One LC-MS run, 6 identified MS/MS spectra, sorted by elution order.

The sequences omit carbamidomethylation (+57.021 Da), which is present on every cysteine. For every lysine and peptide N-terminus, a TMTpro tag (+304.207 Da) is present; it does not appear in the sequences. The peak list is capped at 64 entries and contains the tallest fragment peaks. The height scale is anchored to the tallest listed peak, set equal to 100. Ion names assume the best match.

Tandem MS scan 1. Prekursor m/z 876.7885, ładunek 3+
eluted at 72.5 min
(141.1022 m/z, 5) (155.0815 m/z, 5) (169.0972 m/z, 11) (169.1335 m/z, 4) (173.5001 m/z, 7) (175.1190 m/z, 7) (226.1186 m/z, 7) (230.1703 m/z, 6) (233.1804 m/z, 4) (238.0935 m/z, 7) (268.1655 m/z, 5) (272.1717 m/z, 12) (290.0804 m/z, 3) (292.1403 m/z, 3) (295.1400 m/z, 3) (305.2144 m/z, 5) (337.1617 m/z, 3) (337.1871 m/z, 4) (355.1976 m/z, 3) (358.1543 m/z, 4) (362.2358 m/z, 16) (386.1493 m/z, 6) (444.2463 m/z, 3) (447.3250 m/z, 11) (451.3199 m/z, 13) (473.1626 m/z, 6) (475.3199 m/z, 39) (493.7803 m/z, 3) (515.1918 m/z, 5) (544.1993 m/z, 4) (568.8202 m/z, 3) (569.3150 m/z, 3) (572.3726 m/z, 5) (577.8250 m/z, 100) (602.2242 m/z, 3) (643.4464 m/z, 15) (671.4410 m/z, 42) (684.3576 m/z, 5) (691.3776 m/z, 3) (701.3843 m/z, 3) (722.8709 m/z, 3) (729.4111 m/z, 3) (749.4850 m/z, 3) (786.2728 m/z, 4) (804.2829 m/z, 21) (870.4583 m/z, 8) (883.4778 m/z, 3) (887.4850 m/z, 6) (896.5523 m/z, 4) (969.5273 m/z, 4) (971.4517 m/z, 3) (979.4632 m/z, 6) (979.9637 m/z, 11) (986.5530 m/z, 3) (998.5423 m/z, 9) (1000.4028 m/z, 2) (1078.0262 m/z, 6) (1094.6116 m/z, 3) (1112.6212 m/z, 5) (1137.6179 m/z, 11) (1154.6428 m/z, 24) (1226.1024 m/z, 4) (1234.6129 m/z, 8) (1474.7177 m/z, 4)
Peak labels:
| m/z | ion |
|---|---|
| 175.1190 | y1 +R |
| 272.1717 | y2 +P |
| 701.3843 | y5 +SWR |
| 887.4850 | y7 +SV |
| 444.2463 | y7 2+ |
| 986.5530 | y8 +V |
| 493.7803 | y8 2+ |
| 1154.6428 | y10 +PA |
| 577.8250 | y10 2+ |
| 979.4632 | y18 2+ |
| 362.2358 | b1 +G |
| 475.3199 | b2 +L |
| 572.3726 | b3 +P |
| 671.4410 | b4 +V |
| 896.5523 | b7 +PGA |
| 1474.7177 | b12 |
| 684.3576 | y5-NH3 |
| 870.4583 | y7-NH3 |
| 969.5273 | y8-NH3 |
| 1137.6179 | y10-NH3 |
| 568.8202 | y10-H2O 2+ |
| 569.3150 | y10-NH3 2+ |
| 447.3250 | a2 |
| 643.4464 | a4 |
| 141.1022 | PA-CO internal |
| 155.0815 | PG internal |
| 169.0972 | PA internal |
| 226.1186 | PGA internal |
| 268.1655 | PAV internal |
| 290.0804 | CE internal |
| 355.1976 | PAVS internal |
| 386.1493 | PGAC internal |
| 515.1918 | PGACE internal |
| 602.2242 | PGACES internal |
| 305.2144 | tag ion |
| 979.9637 | y18 2+ isotope |
Leading candidate: GLPVPGACESSDPAVSVSWRPR
Assignment confidence: confident
Other contenders: none found
Matched intensity: 74%
Backbone bonds with an ion: 11 of 21
Source protein: Protein KTI12 homolog (Kti12, Q5I0L7)
Position in protein: 116-137

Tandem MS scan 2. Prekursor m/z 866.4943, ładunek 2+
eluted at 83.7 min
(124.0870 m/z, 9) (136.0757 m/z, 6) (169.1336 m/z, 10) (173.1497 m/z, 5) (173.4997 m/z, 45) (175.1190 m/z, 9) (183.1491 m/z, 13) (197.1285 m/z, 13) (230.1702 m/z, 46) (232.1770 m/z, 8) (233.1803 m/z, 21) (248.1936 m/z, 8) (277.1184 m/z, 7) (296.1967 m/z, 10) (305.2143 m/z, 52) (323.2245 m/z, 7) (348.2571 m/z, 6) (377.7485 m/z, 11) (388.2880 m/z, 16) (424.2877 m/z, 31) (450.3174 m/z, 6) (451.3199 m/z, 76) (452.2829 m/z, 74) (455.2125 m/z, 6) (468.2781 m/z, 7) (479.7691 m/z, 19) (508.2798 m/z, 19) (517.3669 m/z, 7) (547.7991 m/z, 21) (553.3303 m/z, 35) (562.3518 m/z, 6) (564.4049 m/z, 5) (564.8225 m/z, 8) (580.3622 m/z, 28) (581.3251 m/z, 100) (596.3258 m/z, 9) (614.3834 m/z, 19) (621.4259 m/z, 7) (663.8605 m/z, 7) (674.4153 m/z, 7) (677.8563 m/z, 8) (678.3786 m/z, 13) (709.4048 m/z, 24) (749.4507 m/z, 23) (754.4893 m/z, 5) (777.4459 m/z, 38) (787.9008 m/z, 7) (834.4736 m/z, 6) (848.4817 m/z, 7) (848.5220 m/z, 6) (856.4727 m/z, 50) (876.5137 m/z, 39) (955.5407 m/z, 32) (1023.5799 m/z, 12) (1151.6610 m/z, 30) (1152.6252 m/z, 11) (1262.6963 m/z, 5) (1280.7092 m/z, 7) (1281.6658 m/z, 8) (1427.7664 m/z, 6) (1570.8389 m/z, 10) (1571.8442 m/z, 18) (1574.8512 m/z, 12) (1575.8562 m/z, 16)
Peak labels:
| m/z | ion |
|---|---|
| 451.3199 | y1 +K |
| 580.3622 | y2 +E |
| 709.4048 | y3 +E |
| 856.4727 | y4 +F |
| 955.5407 | y5 +V |
| 1151.6610 | y7 +PV |
| 1280.7092 | y8 +E |
| 452.2829 | b1 +F |
| 581.3251 | b2 +E |
| 678.3786 | b3 +P |
| 777.4459 | b4 +V |
| 876.5137 | b5 +V |
| 1023.5799 | b6 +F |
| 1152.6252 | b7 +E |
| 1281.6658 | b8 +E |
| 562.3518 | y2-H2O |
| 1262.6963 | y8-H2O |
| 424.2877 | a1 |
| 553.3303 | a2 |
| 749.4507 | a4 |
| 848.5220 | a5 |
| 169.1336 | PV-CO internal |
| 197.1285 | PV internal |
| 277.1184 | FE internal |
| 296.1967 | PVV internal |
| 305.2143 | tag ion |
Leading candidate: FEPVVFEEK
Assignment confidence: confident
Other contenders: none found
Matched intensity: 62%
Backbone bonds with an ion: 8 of 8
Source protein: Inward rectifier potassium channel 4 (Kcnj4, P52190)
Position in protein: 318-326

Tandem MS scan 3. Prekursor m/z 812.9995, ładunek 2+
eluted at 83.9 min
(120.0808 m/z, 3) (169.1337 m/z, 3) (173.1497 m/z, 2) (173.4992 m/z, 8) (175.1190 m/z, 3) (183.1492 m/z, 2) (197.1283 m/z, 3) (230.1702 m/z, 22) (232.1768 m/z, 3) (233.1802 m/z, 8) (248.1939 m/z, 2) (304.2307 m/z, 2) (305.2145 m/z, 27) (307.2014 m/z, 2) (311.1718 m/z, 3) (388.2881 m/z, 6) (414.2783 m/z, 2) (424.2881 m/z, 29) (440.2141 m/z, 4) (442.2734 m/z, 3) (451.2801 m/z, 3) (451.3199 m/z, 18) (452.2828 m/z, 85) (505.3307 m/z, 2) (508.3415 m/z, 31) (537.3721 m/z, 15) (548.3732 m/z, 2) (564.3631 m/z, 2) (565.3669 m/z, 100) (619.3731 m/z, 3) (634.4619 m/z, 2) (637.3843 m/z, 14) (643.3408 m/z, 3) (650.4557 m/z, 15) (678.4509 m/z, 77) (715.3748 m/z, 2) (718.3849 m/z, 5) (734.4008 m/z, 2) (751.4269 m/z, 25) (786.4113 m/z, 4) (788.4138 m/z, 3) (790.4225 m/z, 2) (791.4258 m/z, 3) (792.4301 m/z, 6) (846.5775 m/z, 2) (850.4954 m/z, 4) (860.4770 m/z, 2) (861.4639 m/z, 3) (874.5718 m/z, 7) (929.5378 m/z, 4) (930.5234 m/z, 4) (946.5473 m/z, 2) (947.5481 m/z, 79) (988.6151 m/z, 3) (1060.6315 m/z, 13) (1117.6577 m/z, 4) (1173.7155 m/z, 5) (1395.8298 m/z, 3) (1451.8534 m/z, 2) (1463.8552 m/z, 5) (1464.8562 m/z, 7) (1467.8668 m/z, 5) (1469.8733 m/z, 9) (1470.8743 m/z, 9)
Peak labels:
| m/z | ion |
|---|---|
| 451.3199 | y1 +K |
| 508.3415 | y2 +G |
| 637.3843 | y3 +E |
| 751.4269 | y4 +N |
| 850.4954 | y5 +V |
| 947.5481 | y6 +P |
| 1060.6315 | y7 +L |
| 1173.7155 | y8 +L |
| 452.2828 | b1 +F |
| 565.3669 | b2 +L |
| 678.4509 | b3 +L |
| 874.5718 | b5 +PV |
| 988.6151 | b6 +N |
| 1117.6577 | b7 +E |
| 619.3731 | y3-H2O |
| 734.4008 | y4-NH3 |
| 929.5378 | y6-H2O |
| 930.5234 | y6-NH3 |
| 424.2881 | a1 |
| 537.3721 | a2 |
| 650.4557 | a3 |
| 846.5775 | a5 |
| 169.1337 | PV-CO internal |
| 197.1283 | PV internal |
| 311.1718 | PVN internal |
| 440.2141 | PVNE internal |
| 120.0808 | Imm-F |
| 305.2145 | tag ion |
Leading candidate: FLLPVNEGK
Assignment confidence: confident
Other contenders: none found
Matched intensity: 79%
Backbone bonds with an ion: 8 of 8
Source protein: Ribosome maturation protein SBDS (Sbds, Q5RK30)
Position in protein: 176-184

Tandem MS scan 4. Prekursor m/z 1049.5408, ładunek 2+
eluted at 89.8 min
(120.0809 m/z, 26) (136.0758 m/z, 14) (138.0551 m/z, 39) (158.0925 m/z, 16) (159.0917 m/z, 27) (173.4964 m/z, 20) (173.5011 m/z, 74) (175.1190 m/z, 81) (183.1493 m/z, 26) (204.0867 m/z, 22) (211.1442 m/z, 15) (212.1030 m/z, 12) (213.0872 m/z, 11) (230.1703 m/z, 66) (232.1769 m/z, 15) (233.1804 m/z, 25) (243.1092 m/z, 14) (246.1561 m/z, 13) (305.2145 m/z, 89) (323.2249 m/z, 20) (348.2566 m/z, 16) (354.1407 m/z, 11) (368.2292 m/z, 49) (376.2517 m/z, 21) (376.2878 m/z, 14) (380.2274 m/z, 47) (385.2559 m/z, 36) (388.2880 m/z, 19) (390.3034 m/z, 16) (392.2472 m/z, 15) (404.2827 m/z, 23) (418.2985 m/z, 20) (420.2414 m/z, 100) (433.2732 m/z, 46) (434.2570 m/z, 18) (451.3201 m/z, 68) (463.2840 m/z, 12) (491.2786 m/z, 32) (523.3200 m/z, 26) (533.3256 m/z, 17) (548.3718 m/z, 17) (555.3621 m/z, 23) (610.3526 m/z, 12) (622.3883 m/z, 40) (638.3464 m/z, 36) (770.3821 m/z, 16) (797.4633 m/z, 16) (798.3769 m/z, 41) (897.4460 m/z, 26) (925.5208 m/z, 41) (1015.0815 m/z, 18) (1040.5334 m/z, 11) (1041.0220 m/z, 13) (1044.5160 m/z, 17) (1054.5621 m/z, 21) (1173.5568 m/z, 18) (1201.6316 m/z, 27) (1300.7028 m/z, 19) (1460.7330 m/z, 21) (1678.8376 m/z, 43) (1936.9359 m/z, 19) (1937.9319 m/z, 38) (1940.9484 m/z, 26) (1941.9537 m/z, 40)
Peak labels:
| m/z | ion |
|---|---|
| 175.1190 | y1 +R |
| 385.2559 | y3 +PL |
| 555.3621 | y5 +GL |
| 797.4633 | y7 +NQ |
| 925.5208 | y8 +Q |
| 1054.5621 | y9 +E |
| 1201.6316 | y10 +F |
| 1300.7028 | y11 +V |
| 1460.7330 | y12 +C |
| 1678.8376 | y14 +AF |
| 420.2414 | b1 +D |
| 491.2786 | b2 +A |
| 638.3464 | b3 +F |
| 798.3769 | b4 +C |
| 897.4460 | b5 +V |
| 1044.5160 | b6 +F |
| 1173.5568 | b7 +E |
| 158.0925 | y1-NH3 |
| 368.2292 | y3-NH3 |
| 392.2472 | a1 |
| 463.2840 | a2 |
| 610.3526 | a3 |
| 770.3821 | a4 |
| 1040.5334 | p-H2O 2+ |
| 1041.0220 | p-NH3 2+ |
| 183.1493 | LP-CO internal |
| 211.1442 | LP internal |
| 243.1092 | QN internal |
| 120.0809 | Imm-F |
| 305.2145 | tag ion |
Leading candidate: DAFCVFEQNQGLPLR
Assignment confidence: confident
Other contenders: none found
Matched intensity: 50%
Backbone bonds with an ion: 11 of 14

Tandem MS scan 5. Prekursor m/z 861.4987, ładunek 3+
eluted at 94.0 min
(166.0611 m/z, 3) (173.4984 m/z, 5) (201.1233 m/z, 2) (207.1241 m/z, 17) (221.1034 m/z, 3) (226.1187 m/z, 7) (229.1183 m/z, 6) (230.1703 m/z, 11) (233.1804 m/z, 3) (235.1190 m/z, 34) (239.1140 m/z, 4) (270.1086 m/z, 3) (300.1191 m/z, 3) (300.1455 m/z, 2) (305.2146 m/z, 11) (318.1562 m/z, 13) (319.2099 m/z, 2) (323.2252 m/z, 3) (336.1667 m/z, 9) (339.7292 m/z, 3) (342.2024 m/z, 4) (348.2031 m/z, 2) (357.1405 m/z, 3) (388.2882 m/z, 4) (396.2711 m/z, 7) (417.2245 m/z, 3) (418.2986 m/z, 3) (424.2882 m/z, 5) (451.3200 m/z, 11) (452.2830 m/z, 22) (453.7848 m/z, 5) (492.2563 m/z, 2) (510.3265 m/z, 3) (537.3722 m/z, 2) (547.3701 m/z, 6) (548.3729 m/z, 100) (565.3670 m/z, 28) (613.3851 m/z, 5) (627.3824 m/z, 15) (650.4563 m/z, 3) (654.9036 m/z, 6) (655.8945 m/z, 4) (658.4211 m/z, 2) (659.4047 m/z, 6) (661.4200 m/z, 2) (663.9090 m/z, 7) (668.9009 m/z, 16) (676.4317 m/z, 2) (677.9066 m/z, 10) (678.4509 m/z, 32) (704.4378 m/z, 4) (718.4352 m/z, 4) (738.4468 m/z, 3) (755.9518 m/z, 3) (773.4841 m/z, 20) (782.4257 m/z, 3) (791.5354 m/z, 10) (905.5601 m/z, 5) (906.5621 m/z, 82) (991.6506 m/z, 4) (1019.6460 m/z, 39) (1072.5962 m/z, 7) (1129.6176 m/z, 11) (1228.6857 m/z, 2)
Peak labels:
| m/z | ion |
|---|---|
| 451.3200 | y1 +K |
| 548.3729 | y2 +P |
| 676.4317 | y3 +Q |
| 773.4841 | y4 +P |
| 1072.5962 | y7 +PDS |
| 1129.6176 | y8 +G |
| 1228.6857 | y9 +V |
| 782.4257 | y12 2+ +PHT |
| 452.2830 | b1 +F |
| 565.3670 | b2 +L |
| 678.4509 | b3 +L |
| 791.5354 | b4 +L |
| 906.5621 | b5 +D |
| 1019.6460 | b6 +L |
| 627.3824 | b8 2+ +PH |
| 677.9066 | b9 2+ +T |
| 755.9518 | b11 2+ +VG |
| 658.4211 | y3-H2O |
| 659.4047 | y3-NH3 |
| 668.9009 | b9-H2O 2+ |
| 718.4352 | b10-H2O 2+ |
| 424.2882 | a1 |
| 537.3722 | a2 |
| 650.4563 | a3 |
| 991.6506 | a6 |
| 201.1233 | TV internal |
| 207.1241 | PH-CO internal |
| 221.1034 | HT-H2O internal |
| 226.1187 | PQ internal |
| 229.1183 | LD internal |
| 235.1190 | PH internal |
| 239.1140 | HT internal |
| 270.1086 | GPD internal |
| 300.1191 | PDS internal |
| 318.1562 | PHT-H2O internal |
| 336.1667 | PHT internal |
| 342.2024 | LLD internal |
| 348.2031 | LPH internal |
| 357.1405 | GPDS internal |
| 492.2563 | PHTVG internal |
| 305.2146 | tag ion |
Leading candidate: FLLLDLPHTVGPDSPQPK
Assignment confidence: confident
Other contenders: none found
Matched intensity: 85%
Backbone bonds with an ion: 14 of 17
Source protein: Formin 1 (Fmn1, D4A4Y9)
Position in protein: 472-489

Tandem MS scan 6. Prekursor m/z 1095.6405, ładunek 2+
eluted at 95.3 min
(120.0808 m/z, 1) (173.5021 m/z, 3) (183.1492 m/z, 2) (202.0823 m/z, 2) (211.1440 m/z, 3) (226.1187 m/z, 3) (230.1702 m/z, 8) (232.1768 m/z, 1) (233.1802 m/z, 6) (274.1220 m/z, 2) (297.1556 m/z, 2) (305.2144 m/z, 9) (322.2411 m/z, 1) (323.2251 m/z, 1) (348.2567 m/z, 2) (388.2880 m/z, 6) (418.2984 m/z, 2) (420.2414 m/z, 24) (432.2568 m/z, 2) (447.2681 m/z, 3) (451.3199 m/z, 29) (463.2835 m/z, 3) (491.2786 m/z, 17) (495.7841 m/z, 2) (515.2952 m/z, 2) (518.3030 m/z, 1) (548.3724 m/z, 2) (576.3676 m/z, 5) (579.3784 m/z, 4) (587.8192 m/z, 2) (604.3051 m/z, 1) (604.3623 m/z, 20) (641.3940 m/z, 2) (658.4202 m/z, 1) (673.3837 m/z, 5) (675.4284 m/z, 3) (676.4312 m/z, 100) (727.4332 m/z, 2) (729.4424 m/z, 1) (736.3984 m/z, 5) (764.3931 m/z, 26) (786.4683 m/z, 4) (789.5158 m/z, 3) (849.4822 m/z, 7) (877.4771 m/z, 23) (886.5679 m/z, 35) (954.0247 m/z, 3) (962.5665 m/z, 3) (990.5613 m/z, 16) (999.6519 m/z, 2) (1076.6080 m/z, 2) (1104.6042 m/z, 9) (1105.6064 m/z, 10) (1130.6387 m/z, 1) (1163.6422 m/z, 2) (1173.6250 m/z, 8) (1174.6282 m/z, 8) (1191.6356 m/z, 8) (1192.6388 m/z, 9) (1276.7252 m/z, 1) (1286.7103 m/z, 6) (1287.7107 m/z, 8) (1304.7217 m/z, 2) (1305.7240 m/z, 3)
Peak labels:
| m/z | ion |
|---|---|
| 451.3199 | y1 +K |
| 579.3784 | y2 +Q |
| 676.4312 | y3 +P |
| 789.5158 | y4 +L |
| 886.5679 | y5 +P |
| 999.6519 | y6 +I |
| 420.2414 | b1 +D |
| 491.2786 | b2 +A |
| 604.3623 | b3 +L |
| 764.3931 | b4 +C |
| 877.4771 | b5 +L |
| 990.5613 | b6 +I |
| 1104.6042 | b7 +N |
| 1191.6356 | b8 +S |
| 1304.7217 | b9 +I |
| 658.4202 | y3-H2O |
| 1173.6250 | b8-H2O |
| 1286.7103 | b9-H2O |
| 463.2835 | a2 |
| 576.3676 | a3 |
| 736.3984 | a4 |
| 849.4822 | a5 |
| 962.5665 | a6 |
| 1076.6080 | a7 |
| 1163.6422 | a8 |
| 1276.7252 | a9 |
| 183.1492 | IP-CO internal |
| 202.0823 | NS internal |
| 211.1440 | IP internal |
| 226.1187 | PQ internal |
| 274.1220 | LC internal |
| 305.2144 | tag ion |
| 1105.6064 | b7 isotope |
| 1174.6282 | b8-H2O isotope |
| 1192.6388 | b8 isotope |
| 1287.7107 | b9-H2O isotope |
Leading candidate: DALCLINSIPLPQK
Assignment confidence: confident
Other contenders: none found
Matched intensity: 85%
Backbone bonds with an ion: 13 of 13
Source protein: Vacuolar protein sorting 13 homolog C (Vps13c, A0A8I5ZMR7)
Position in protein: 800-813

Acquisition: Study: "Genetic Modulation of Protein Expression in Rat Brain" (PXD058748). Sample origin: Rattus norvegicus. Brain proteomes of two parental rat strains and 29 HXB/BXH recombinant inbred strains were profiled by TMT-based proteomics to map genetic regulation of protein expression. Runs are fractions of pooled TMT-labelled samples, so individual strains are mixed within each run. The proteins were cleaved with trypsin. For these measurements the instrument was Orbitrap Fusion and fragmentation was done by HCD.